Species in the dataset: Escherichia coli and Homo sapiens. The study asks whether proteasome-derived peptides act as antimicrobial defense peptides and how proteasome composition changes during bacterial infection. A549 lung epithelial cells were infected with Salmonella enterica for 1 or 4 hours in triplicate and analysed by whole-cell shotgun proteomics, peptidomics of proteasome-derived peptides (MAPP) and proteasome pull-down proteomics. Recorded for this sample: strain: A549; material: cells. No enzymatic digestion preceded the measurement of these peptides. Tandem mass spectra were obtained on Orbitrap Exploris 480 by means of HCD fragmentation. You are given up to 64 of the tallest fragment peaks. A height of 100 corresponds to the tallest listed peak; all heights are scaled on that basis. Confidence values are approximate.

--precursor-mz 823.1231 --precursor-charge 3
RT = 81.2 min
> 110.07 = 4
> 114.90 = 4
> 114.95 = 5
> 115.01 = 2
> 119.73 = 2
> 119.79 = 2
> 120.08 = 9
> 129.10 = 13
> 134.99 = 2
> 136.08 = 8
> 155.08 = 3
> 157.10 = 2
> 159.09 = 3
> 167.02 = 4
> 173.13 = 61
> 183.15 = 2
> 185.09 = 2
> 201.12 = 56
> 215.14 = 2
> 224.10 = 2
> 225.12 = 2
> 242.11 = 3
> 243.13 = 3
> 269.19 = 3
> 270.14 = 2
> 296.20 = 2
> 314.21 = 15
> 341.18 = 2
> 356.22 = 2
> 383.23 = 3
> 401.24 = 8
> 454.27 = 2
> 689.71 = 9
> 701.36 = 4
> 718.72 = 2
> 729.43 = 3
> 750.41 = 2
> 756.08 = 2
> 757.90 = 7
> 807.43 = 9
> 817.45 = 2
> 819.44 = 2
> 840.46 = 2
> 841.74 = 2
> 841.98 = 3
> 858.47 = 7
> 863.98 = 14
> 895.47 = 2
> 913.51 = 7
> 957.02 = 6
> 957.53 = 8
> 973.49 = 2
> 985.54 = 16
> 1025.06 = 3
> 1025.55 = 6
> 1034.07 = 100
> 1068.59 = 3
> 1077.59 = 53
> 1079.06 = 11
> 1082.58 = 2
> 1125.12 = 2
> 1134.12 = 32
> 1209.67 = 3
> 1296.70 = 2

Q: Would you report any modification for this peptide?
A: No, none.

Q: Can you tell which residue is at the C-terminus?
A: Glutamate (E)

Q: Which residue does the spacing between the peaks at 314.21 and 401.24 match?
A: The residue matching the gap of 87.03 is serine (S), residue mass 87.03.

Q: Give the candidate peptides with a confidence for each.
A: SLLSPGSVLVLSARNDEALRQLE
Reliability: confident

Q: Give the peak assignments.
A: internal PG at 155.08 | internal SP-28 at 157.10 | a2 at 173.13 | internal SP at 185.09 | b2 at 201.12 | internal SPG-18 at 224.10 | internal SPG at 242.11 | y2-18 at 243.13 | b3-18 at 296.20 | b3 at 314.21 | internal PGSV at 341.18 | b4-18 at 383.23 | b4 at 401.24 | internal PGSVL at 454.27 | y12(2+) at 701.36 | y20(3+) at 718.72 | y6 at 729.43 | y13(2+) at 757.90 | y14(2+) at 807.43 | p-17(3+) at 817.45 | y7-18 at 840.46 | y7 at 858.47 | y15(2+) at 863.98 | y16(2+) at 913.51 | y17(2+) at 957.02 | y17(2+) iso1 at 957.53 | y8 at 973.49 | y18(2+) at 985.54 | y19-18(2+) at 1025.06 | y19-17(2+) at 1025.55 | y19(2+) at 1034.07 | y20(2+) at 1077.59 | y21-18(2+) at 1125.12 | y21(2+) at 1134.12